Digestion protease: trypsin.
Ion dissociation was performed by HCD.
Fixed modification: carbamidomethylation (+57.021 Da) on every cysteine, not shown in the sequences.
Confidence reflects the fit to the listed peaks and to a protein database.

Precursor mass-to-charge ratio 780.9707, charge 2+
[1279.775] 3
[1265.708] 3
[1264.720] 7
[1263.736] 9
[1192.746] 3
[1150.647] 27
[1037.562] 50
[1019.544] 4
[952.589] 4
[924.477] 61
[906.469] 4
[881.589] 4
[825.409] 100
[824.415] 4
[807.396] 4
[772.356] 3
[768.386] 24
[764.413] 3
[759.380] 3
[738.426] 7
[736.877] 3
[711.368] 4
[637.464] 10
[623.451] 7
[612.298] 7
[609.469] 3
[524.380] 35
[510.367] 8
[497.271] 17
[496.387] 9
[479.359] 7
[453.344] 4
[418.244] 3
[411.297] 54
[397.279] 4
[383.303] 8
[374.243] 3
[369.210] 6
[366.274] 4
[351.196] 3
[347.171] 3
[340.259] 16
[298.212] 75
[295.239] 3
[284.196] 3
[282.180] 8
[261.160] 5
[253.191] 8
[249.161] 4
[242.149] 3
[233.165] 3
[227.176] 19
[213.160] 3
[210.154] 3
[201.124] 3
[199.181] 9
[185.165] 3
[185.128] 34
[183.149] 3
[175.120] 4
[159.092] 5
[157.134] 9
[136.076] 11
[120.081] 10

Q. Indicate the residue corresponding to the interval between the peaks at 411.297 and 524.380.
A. That is a gap of 113.083, so it matches leucine or isoleucine (L/I) (residue mass 113.084).

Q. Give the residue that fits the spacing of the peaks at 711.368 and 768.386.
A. Observed difference: 57.018. Matching residue: glycine (G). Residue mass: 57.021.

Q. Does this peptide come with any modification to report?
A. Yes, report a heavy SILAC label on R15.

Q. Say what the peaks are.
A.
y8 825.409
b3 298.212
y9 924.477
b4 411.297
y10 1037.562
b5 524.380
b2 185.128
y11 1150.647
y7 768.386
internal LL 227.176
y4 497.271
internal LLL 340.259
b6 637.464
a2 157.134
a5 496.387
y12 1263.736
internal LL-CO 199.181
y2 282.180
a4 383.303
y12 isotope 1264.720
y5 612.298
y3 369.210
y6 711.368
y8-H2O 807.396
internal LLLL 453.344
y9-H2O 906.469
y10-H2O 1019.544
internal LV 213.160
a6 609.469
y12 2nd isotope 1265.708
internal LV-CO 185.165
y3-H2O 351.196

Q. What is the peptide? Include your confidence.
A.
* ALLLLLVGGVDQSPR(+10.01) (near certain)

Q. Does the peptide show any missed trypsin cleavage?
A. Missed cleavages: none.

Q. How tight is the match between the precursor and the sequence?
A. The deviation from the calculated m/z of 780.9710 is -0.4 ppm.

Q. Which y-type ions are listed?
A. y2, y3, y4, y5, y6, y7, y8, y9, y10, y11 and y12.

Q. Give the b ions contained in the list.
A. b2, b3, b4, b5 and b6.